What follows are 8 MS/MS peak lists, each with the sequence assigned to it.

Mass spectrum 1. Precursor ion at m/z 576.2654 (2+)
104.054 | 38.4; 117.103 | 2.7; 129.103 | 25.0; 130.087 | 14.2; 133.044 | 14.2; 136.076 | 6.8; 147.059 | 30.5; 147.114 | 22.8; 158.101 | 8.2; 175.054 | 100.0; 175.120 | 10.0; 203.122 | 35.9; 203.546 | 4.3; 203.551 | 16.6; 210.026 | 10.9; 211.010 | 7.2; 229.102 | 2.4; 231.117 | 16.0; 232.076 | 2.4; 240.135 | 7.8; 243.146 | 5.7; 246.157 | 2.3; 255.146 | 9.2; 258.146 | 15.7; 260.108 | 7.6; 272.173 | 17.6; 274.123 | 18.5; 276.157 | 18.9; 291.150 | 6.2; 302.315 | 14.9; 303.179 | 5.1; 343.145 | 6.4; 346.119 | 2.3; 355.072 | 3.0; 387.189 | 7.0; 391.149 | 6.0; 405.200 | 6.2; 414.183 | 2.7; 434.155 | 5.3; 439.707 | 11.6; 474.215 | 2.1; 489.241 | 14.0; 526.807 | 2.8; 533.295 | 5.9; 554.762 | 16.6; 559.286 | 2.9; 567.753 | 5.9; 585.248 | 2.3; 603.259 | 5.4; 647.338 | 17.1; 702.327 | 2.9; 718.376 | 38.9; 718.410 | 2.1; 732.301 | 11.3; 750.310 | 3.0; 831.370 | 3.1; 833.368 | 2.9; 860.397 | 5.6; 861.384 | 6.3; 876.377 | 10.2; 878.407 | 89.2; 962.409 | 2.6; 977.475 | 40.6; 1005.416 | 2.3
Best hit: C(+57.02)INQSIC(+57.02)EK (very likely, 90%)
Molecular formula: C45H78N14O17S2
Calculated monoisotopic mass: 1150.5111 Da
Cleavages seen: 4 of 8
Observed mass: 1150.516 Da
Residues whose order the peaks leave open: C1-I2, N3-S5, I6-C7
Matched peaks: y1-H2O at 129.103; y1-NH3 at 130.087; a1 at 133.044; y1 at 147.114; y2-H2O at 258.146; b2 at 274.123; y2 at 276.157; y7(2+) at 439.707; precursor-NH3(2+) at 567.753; b5-H2O at 585.248; b5 at 603.259; y7-H2O at 860.397; y7-NH3 at 861.384; b7 at 876.377; y7 at 878.407; b8 at 1005.416

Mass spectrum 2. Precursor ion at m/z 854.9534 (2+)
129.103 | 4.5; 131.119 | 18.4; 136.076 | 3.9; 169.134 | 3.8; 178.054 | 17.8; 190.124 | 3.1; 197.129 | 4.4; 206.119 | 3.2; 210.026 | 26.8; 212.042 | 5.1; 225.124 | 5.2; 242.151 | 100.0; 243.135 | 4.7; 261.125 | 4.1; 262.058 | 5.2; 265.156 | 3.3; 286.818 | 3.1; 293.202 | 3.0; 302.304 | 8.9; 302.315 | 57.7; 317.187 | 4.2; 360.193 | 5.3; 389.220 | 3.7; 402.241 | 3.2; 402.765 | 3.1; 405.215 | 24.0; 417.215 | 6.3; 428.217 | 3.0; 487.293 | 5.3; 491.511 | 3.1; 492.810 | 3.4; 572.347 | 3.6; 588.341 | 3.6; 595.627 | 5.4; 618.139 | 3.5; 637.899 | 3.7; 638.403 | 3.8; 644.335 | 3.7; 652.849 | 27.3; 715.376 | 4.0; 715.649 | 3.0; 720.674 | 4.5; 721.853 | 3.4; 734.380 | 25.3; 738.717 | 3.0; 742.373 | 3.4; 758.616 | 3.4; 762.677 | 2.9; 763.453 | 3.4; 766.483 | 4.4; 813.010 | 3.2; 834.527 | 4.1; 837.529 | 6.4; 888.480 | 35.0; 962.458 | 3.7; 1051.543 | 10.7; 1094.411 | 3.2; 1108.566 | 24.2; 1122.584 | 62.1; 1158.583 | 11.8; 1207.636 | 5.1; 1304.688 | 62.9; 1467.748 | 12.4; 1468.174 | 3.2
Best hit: LQYPVGYPSDKEGKK (very likely, 90%)
Molecular formula: C78H121N19O24
Calculated monoisotopic mass: 1707.8832 Da
Cleavages seen: 6 of 14
Observed mass: 1707.892 Da
Residues whose order the peaks leave open: L1-Q2, P8-K15
Matched peaks: y1-H2O at 129.103; immonium Y at 136.076; internal PV-CO at 169.134; internal PV at 197.129; b2-NH3 at 225.124; b2 at 242.151; internal YP at 261.125; internal YPV at 360.193; b3 at 405.215; internal YPVG at 417.215; internal PSDK at 428.217; y5-NH3 at 572.347; y12-NH3(2+) at 644.335; y12(2+) at 652.849; y13(2+) at 734.380; y8 at 888.480; y9 at 1051.543; y10 at 1108.566; y11 at 1207.636; y12 at 1304.688; y13 at 1467.748

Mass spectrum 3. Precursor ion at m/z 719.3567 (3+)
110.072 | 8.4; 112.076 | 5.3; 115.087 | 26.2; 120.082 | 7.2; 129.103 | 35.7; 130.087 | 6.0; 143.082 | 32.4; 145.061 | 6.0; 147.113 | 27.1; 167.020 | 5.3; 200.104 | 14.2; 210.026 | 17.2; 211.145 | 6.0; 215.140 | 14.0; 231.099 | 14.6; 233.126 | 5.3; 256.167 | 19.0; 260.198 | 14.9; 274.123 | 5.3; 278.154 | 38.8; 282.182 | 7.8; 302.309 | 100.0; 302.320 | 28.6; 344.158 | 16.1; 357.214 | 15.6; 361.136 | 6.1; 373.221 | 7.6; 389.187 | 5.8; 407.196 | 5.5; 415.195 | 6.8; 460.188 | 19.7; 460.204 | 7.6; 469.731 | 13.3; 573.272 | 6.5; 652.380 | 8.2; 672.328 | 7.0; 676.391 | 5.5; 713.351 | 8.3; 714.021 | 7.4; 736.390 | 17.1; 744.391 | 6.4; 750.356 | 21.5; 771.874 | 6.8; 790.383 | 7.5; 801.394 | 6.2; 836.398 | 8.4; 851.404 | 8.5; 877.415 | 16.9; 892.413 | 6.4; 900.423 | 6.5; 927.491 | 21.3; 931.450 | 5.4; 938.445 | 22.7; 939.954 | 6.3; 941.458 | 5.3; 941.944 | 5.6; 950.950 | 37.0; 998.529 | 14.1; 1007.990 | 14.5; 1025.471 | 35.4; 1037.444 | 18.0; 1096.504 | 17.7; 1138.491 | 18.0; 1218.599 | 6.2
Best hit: AALTQEKEEFAHEHKEMK (near certain, 99%)
Molecular formula: C93H146N26O31S
Calculated monoisotopic mass: 2155.0368 Da
Cleavages seen: 10 of 17
Observed mass: 2155.048 Da
Residues whose order the peaks leave open: K7-A11, E13-K15
Matched peaks: immonium H at 110.072; a2 at 115.087; immonium F at 120.082; y1-H2O at 129.103; y1-NH3 at 130.087; b2 at 143.082; y1 at 147.113; b3 at 256.167; y2 at 278.154; b4 at 357.214; y3-H2O at 389.187; y3 at 407.196; y7(2+) at 469.731; precursor-H2O(3+) at 713.351; y12(2+) at 771.874; y6 at 801.394; y13(2+) at 836.398; y14(2+) at 900.423; b16-NH3(2+) at 931.450; y7 at 938.445; b16(2+) at 939.954; y15-H2O(2+) at 941.944; y15(2+) at 950.950; b11 at 1218.599

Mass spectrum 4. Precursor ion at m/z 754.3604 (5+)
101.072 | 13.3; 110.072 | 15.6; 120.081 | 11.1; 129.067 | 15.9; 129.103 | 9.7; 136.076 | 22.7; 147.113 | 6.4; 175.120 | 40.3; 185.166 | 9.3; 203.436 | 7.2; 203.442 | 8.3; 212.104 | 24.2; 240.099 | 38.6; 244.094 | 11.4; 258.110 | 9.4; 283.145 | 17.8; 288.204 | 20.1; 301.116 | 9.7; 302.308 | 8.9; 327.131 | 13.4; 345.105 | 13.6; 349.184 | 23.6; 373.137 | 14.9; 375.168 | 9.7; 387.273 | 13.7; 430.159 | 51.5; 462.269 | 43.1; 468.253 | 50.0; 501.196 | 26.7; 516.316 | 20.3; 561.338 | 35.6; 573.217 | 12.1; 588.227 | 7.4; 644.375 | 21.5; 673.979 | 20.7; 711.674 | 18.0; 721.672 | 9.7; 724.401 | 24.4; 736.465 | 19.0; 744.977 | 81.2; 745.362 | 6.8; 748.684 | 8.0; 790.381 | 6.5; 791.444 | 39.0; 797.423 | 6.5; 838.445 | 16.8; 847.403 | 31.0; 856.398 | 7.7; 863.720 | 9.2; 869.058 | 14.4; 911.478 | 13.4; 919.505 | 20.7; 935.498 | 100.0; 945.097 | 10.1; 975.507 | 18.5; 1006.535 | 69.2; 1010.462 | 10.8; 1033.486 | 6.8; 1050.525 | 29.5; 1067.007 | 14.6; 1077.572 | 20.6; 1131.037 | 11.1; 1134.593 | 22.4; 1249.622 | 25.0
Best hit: HGGYKPTDEHKTDLNPDNLQGGDDLDPNYVLSSR (very likely, 90%)
Molecular formula: C160H243N47O59
Calculated monoisotopic mass: 3766.7459 Da
Cleavages seen: 15 of 33
Observed mass: 3766.766 Da
Residues whose order the peaks leave open: H1-D8, E9-L14, P16-N18, G21-D24
Matched peaks: immonium Q at 101.072; immonium H at 110.072; immonium Y at 136.076; y1 at 175.120; internal NP at 212.104; internal NPD at 327.131; internal GGDD at 345.105; y3 at 349.184; internal PNY at 375.168; y4 at 462.269; y8(2+) at 468.253; y5 at 561.338; b18(3+) at 673.979; b19(3+) at 711.674; y6 at 724.401; b14(2+) at 790.381; y7 at 838.445; b15(2+) at 847.403; b8 at 856.398; b24(3+) at 869.058; y8 at 935.498; b26(3+) at 945.097; b18(2+) at 1010.462; y9 at 1050.525; b19(2+) at 1067.007; b20(2+) at 1131.037

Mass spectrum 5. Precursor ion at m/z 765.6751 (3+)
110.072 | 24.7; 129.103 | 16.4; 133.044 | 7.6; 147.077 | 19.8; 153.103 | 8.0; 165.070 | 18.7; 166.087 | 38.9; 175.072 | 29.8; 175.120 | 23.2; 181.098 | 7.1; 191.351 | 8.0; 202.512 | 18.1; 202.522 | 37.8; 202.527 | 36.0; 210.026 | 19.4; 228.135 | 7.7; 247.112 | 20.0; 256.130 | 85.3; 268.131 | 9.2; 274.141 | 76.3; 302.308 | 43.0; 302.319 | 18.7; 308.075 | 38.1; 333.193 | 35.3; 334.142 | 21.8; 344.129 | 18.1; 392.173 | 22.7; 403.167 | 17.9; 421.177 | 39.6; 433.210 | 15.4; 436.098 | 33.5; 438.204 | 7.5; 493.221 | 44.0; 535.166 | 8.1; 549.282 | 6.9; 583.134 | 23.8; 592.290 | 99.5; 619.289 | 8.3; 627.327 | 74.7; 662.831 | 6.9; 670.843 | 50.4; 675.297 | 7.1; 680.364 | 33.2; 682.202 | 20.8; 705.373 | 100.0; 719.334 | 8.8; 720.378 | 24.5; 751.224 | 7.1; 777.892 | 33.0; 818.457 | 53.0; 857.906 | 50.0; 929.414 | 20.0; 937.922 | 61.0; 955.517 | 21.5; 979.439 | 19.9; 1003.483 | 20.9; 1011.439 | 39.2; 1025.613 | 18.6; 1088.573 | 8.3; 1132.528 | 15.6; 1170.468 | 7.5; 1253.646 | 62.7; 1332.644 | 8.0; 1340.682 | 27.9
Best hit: SSVM(+15.99)C(+57.02)C(+57.02)DVSPSNHLIVTGC(+57.02)R (near certain, 99%)
Molecular formula: C90H151N29O33S4
Calculated monoisotopic mass: 2293.9912 Da
Cleavages seen: 15 of 19
Observed mass: 2294.003 Da
Residues whose order the peaks leave open: P10-N12, G18-C19
Matched peaks: immonium H at 110.072; immonium C(cam) at 133.044; a2 at 147.077; b2 at 175.072; y1 at 175.120; y4(2+) at 247.112; b3-H2O at 256.130; b3 at 274.141; internal M(+15.99)C(+57.02) at 308.075; internal SVM(+15.99) at 334.142; y3 at 392.173; b4-H2O at 403.167; b4 at 421.177; internal C(+57.02)C(+57.02)D at 436.098; y4 at 493.221; internal C(+57.02)C(+57.02)DV at 535.166; internal PSNHL at 549.282; internal M(+15.99)C(+57.02)C(+57.02)D at 583.134; y5 at 592.290; y11(2+) at 627.327; y12(2+) at 670.843; y6 at 705.373; y13(2+) at 720.378; y14(2+) at 777.892; y7 at 818.457; y15(2+) at 857.906; y16-NH3(2+) at 929.414; y16(2+) at 937.922; y8 at 955.517; y17-CH4SO(2+) at 979.439; y17(2+) at 1011.439; y11 at 1253.646; y12 at 1340.682

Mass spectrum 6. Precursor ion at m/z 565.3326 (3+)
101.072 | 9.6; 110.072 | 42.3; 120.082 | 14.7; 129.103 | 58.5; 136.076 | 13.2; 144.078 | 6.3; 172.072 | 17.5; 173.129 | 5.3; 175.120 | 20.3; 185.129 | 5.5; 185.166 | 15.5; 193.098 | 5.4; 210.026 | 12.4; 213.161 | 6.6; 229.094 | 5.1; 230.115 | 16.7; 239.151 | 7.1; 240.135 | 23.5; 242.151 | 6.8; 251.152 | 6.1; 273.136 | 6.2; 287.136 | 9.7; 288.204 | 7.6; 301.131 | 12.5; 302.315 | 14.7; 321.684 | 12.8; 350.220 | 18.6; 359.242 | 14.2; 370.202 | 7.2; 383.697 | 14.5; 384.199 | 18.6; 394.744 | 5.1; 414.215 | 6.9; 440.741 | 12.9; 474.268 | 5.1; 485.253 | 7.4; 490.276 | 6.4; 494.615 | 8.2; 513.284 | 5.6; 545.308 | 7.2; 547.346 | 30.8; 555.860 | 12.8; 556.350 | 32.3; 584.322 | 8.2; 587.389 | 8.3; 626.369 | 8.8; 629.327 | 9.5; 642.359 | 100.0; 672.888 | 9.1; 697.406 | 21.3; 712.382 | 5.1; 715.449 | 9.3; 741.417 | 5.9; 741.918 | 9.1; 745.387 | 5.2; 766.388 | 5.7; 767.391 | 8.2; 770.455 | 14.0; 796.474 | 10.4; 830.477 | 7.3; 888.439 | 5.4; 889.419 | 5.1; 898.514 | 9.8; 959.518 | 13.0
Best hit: VLHYLAVQKPADLAR (near certain, 99%)
Molecular formula: C78H128N22O20
Calculated monoisotopic mass: 1692.9675 Da
Cleavages seen: 12 of 14
Observed mass: 1692.976 Da
Residues whose order the peaks leave open: V1-L2, L13-A14
Matched peaks: immonium Q at 101.072; immonium H at 110.072; immonium Y at 136.076; y1 at 175.120; a2 at 185.166; b2 at 213.161; y6(2+) at 321.684; b3 at 350.220; y3 at 359.242; internal LHY at 414.215; y4 at 474.268; internal HYLA at 485.253; y13(3+) at 494.615; b4 at 513.284; y5 at 545.308; b5 at 626.369; y6 at 642.359; y12(2+) at 672.888; b6 at 697.406; y13(2+) at 741.417; y13(2+) iso1 at 741.918; y7 at 770.455; b7 at 796.474; y8 at 898.514

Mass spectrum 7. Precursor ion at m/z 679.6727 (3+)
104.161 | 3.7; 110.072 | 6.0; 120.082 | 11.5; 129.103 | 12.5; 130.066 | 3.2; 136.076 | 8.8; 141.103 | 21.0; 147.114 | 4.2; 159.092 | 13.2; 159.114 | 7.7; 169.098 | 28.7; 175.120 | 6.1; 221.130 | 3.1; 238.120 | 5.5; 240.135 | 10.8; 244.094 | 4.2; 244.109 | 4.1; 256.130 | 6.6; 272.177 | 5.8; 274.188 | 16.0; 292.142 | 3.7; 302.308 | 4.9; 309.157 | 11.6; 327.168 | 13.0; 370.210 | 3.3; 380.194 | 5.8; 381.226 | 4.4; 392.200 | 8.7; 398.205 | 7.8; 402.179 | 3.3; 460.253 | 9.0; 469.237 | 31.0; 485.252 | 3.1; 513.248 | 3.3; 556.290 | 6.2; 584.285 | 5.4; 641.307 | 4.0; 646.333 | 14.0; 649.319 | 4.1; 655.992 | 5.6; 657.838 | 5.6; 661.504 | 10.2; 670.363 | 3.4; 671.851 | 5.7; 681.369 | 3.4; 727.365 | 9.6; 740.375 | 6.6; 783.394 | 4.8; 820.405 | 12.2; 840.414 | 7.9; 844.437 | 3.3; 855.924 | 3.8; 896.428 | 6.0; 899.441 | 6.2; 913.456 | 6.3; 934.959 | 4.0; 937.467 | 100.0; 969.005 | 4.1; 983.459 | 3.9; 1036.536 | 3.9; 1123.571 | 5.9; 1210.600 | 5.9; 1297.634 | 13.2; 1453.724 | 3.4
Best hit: APASAWGVSSSVPGHWGEVR (near certain, 99%)
Molecular formula: C91H133N27O27
Calculated monoisotopic mass: 2035.9864 Da
Cleavages seen: 18 of 19
Observed mass: 2035.996 Da
Residues whose order the peaks leave open: G17-E18
Matched peaks: immonium H at 110.072; a2 at 141.103; immonium W at 159.092; b2 at 169.098; y1 at 175.120; internal PAS-H2O at 238.120; b3 at 240.135; internal WG at 244.109; internal PAS at 256.130; y2 at 274.188; internal PGH at 292.142; b4-H2O at 309.157; b4 at 327.168; a5 at 370.210; b5-H2O at 380.194; y6(2+) at 392.200; b5 at 398.205; internal SAWG at 402.179; y4 at 460.253; y8(2+) at 469.237; internal PASAW at 513.248; a6 at 556.290; b6 at 584.285; b7 at 641.307; y5 at 646.333; y12(2+) at 649.319; y19(3+) at 655.992; y14(2+) at 727.365; b8 at 740.375; y6 at 783.394; y15(2+) at 820.405; y7 at 840.414; y16(2+) at 855.924; b10-H2O at 896.428; y17(2+) at 899.441; y18(2+) at 934.959; y8 at 937.467; b11-H2O at 983.459; y9 at 1036.536; y10 at 1123.571; y11 at 1210.600; y12 at 1297.634; y14 at 1453.724

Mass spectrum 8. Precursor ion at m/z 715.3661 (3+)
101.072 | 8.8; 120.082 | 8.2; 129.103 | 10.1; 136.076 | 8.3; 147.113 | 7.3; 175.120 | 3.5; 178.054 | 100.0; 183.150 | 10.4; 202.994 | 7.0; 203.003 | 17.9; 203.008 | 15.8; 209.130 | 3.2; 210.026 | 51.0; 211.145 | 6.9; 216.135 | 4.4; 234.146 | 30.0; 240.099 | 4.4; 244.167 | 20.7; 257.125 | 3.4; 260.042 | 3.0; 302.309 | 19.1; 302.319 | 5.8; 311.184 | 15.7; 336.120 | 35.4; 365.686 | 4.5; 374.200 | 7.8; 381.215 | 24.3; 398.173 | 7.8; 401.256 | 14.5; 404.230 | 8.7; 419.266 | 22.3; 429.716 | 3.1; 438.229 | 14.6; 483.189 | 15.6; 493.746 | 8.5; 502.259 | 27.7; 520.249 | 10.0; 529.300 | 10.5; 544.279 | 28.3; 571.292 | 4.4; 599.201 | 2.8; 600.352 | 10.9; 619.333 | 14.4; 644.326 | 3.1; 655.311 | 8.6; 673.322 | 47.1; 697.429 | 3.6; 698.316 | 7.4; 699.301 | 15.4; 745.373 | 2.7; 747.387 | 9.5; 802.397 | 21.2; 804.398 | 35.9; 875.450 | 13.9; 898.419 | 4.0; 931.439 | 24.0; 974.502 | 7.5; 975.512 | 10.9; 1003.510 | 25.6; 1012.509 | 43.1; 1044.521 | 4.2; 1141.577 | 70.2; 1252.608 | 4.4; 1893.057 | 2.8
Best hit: GPRPPNQQQPIEGTDGVEPK (near certain, 99%)
Molecular formula: C91H146N28O32
Calculated monoisotopic mass: 2143.0658 Da
Cleavages seen: 13 of 19
Observed mass: 2143.076 Da
Residues whose order the peaks leave open: G1-R3, P4-N6, G16-E18
Matched peaks: immonium Q at 101.072; y1-H2O at 129.103; y1 at 147.113; y2 at 244.167; b3 at 311.184; b7-NH3(2+) at 365.686; b7(2+) at 374.200; b8-NH3(2+) at 429.716; b8(2+) at 438.229; b9-NH3(2+) at 493.746; b9(2+) at 502.259; y5 at 529.300; y11(2+) at 571.292; b6 at 619.333; y6 at 644.326; y7 at 745.373; b7 at 747.387; y8 at 802.397; b8 at 875.450; y9 at 931.439; a9 at 975.512; b9 at 1003.510; y10 at 1044.521; y11 at 1141.577; y12-NH3 at 1252.608

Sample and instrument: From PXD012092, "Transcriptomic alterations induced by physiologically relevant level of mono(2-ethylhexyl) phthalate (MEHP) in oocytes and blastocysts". Material from Bos taurus was analysed. Pooled oocytes lysed in 8 M urea, reduced, alkylated, trypsin digested, desalted on Oasis HLB; nanoAcquity UPLC with a T3 HSS C18 column and a 155 min gradient; Q Exactive HF, DDA Top20. The sample: material: in vitro matured oocytes (pool of 200). Enzyme: trypsin.